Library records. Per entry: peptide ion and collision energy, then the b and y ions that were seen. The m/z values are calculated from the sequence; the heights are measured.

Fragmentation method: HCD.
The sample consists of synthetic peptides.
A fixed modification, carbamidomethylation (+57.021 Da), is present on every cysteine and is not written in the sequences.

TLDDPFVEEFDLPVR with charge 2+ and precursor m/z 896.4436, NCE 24
175.119	9	y1
215.139	58	b2
274.187	2	y2
330.166	25	b3
371.240	85	y3
445.193	72	b4
484.324	35	y4
542.246	9	b5
599.351	19	y5
625.824	1	y10++
674.351	100	y11++
689.314	20	b6
731.864	22	y12++
746.420	24	y6
788.383	45	b7
789.378	19	y13++
845.920	4	y14++
875.462	32	y7
917.425	13	b8
1004.505	77	y8
1046.468	9	b9
1103.573	24	y9
1193.536	4	b10
1250.642	13	y10
1308.563	10	b11
1347.694	60	y11
1421.647	12	b12
1462.721	12	y12
1577.748	24	y13
1617.768	1	b14

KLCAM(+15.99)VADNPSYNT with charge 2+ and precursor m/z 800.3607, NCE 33
120.066	26	y1
234.108	46	y2
242.186	11	b2
397.172	12	y3
402.217	26	b3
473.254	17	b4
558.762	14	b10++
581.257	75	y5
620.289	19	b5
719.358	50	b6
790.395	38	b7
905.422	58	b8
1019.465	100	b9
1203.550	19	b11

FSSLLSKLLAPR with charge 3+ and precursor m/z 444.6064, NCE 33
175.119	12	y1
228.650	1	y4++
235.108	21	b2
272.172	26	y2
285.192	1	y5++
322.140	3	b3
343.209	52	y3
349.240	13	y6++
392.756	17	y7++
435.224	2	b4
449.298	36	y8++
456.293	94	y4
505.840	19	y9++
548.308	1	b5
549.356	40	y10++
569.377	100	y5
592.872	57	y11++
635.340	1	b6
697.472	36	y6
763.435	1	b7
784.504	97	y7
876.519	2	b8
897.588	38	y8
1010.672	3	y9

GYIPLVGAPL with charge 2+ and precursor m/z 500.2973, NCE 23
132.102	28	y1
221.092	27	b2
229.155	100	y2
334.176	23	b3
357.213	12	y4
643.381	16	b6
666.419	96	y7
771.440	31	b8

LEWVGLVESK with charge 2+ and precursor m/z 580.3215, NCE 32
147.113	4	y1
234.145	23	y2
243.134	53	b2
363.187	18	y3
366.219	2	y7++
429.213	24	b3
459.258	2	y8++
462.256	20	y4
528.282	3	b4
575.340	9	y5
585.303	4	b5
632.361	100	y6
698.387	1	b6
731.430	46	y7
797.456	1	b7
917.509	59	y8
1046.552	9	y9

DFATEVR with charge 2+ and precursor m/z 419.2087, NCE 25
175.119	3	y1
252.642	1	y4++
263.103	30	b2
274.187	11	y2
288.161	1	y5++
334.140	5	b3
361.695	1	y6++
403.230	7	y3
435.187	1	b4
504.278	38	y4
575.315	100	y5
722.383	1	y6

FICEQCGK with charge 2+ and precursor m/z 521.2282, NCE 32
147.113	2	y1
204.134	4	y2
261.160	10	b2
364.165	17	y3
391.152	9	y6++
421.190	3	b3
447.694	4	y7++
492.223	10	y4
621.266	14	y5
781.297	100	y6
894.381	9	y7

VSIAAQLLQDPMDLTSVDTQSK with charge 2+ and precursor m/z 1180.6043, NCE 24
147.113	2	y1
234.145	12	y2
300.192	5	b3
362.203	8	y3
371.229	9	b4
442.266	8	b5
463.251	15	y4
570.325	21	b6
578.278	53	y5
677.346	11	y6
683.409	43	b7
764.378	30	y7
796.493	24	b8
865.426	24	y8
895.946	1	y16++
924.551	23	b9
959.975	6	y17++
978.510	16	y9
995.494	7	y18++
1031.012	4	y19++
1039.578	40	b10
1087.554	3	y20++
1093.537	10	y10
1224.578	3	y11
1267.672	3	b12
1321.630	100	y12
1382.698	2	b13
1436.657	68	y13
1495.782	4	b14
1564.716	41	y14
1596.830	4	b15
1677.800	37	y15
1683.862	1	b16
1782.931	2	b17
1790.884	16	y16
1918.943	4	y17
1989.980	4	y18

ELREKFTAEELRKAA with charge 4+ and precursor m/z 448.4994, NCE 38
145.097	85	y3++
161.092	24	y2
223.148	2	y4++
243.134	3	b2
279.690	47	y5++
289.187	15	y3
328.690	15	b5++
344.211	12	y6++
399.235	35	b3
402.224	20	b6++
408.732	39	y7++
444.251	78	y8++
445.288	23	y4
452.748	6	b7++
488.267	4	b8++
494.775	66	y9++
501.604	6	b12+++
516.955	4	y13+++
528.278	23	b4
544.302	9	b13+++
552.788	3	b9++
554.649	5	y14+++
558.372	63	y5
567.981	8	b14+++
568.309	22	y10++
656.373	84	b5
687.415	68	y6
751.902	4	b12++
803.441	7	b6
816.457	100	y7
887.495	47	y8
988.542	15	y9

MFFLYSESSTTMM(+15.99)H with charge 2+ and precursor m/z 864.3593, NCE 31
156.077	16	y1
279.116	100	b2
303.112	16	y2
426.185	86	b3
434.153	14	y3
470.181	1	y8++
535.200	11	y4
539.269	10	b4
595.229	1	y10++
636.248	8	y5
702.332	2	b5
723.280	10	y6
725.305	1	y12++
810.312	20	y7
939.355	9	y8
1026.387	33	y9
1189.450	26	y10
1302.534	9	y11
1449.603	4	y12

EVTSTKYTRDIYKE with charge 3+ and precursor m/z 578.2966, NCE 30
148.060	52	y1
229.118	32	b2
276.155	22	y2
330.166	3	b3
439.219	7	y3
462.743	2	y7++
533.780	4	b9++
544.275	8	y8++
552.303	5	y4
591.293	5	b10++
608.322	13	y9++
647.836	2	b11++
658.846	16	y10++
667.330	1	y5
702.362	32	y11++
729.367	7	b12++
752.886	100	y12++
793.415	14	b13++
802.420	7	y13++
924.479	2	y7
1066.553	4	b9
1087.542	5	y8
1215.637	1	y9
1294.664	1	b11

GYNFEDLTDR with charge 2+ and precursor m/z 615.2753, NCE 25
175.119	26	y1
221.092	27	b2
290.146	8	y2
335.135	30	b3
391.194	25	y3
482.203	7	b4
504.278	28	y4
505.233	25	y8++
619.305	47	y5
748.347	100	y6
895.416	69	y7
1009.458	48	y8

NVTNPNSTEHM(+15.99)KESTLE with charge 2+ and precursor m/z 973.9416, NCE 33
148.060	4	y1
214.119	100	b2
261.145	14	y2
315.166	27	b3
429.209	11	b4
621.264	4	b11++
640.305	4	b6
706.362	13	y6
759.841	33	y13++
816.862	9	y14++
853.397	9	y7
867.386	11	y15++
990.456	13	y8
1119.499	4	y9
1220.546	4	y10
1241.521	5	b11
1307.578	15	y11
1421.621	4	y12
1518.674	23	y13
1632.717	4	y14